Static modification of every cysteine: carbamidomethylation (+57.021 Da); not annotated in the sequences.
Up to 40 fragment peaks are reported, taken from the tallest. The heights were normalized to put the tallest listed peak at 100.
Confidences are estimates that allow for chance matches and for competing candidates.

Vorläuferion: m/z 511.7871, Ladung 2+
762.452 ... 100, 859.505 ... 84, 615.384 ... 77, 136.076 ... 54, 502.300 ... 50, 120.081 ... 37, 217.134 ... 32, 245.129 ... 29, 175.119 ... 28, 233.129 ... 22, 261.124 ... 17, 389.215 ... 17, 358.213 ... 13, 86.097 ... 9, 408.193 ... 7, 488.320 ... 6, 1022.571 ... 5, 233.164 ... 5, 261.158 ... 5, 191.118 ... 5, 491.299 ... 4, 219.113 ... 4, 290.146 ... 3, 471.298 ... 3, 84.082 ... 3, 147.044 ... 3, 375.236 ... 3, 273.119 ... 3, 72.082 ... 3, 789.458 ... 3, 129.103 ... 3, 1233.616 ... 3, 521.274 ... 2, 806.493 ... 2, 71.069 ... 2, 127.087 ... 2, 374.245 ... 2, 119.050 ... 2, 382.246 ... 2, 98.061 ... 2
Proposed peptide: YPFLLVDR
Reliability: very high
Modified residues: none
Formula: C50H75N11O12
Precursor mass error: -0.0 ppm
Matched intensity: 93%
Bond coverage: 7 of 7
Protein: 3-hydroxyacyl-[acyl-carrier-protein] dehydratase FabZ (fabZ, A0A4Q4ABX1)
Position in protein: 21-28
Protein's organism: Enterobacter cloacae
Observed mass: 1021.560 Da
Marked peaks: 72.082 [imm. V], 86.097 [imm. L/I], 120.081 [imm. F], 136.076 [imm. Y], 175.119 [y1], 217.134 [internal PF-CO], 233.129 [a2], 233.164 [internal FL-CO], 245.129 [internal PF], 261.124 [b2], 261.158 [internal FL], 273.119 [y2-NH3], 290.146 [y2], 358.213 [internal PFL], 374.245 [internal FLL], 389.215 [y3], 408.193 [b3], 471.298 [internal PFLL], 502.300 [y4], 521.274 [b4], 615.384 [y5], 762.452 [y6], 859.505 [y7], 1022.571 [precursor]

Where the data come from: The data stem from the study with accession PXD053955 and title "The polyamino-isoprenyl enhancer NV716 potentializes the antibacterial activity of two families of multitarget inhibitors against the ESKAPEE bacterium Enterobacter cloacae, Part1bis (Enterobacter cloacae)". Derived from Enterobacter cloacae. Digestion enzyme: trypsin. MS used: Q Exactive Plus. Multiply charged fragments may be listed at their singly charged m/z, since the data were charge-deconvoluted.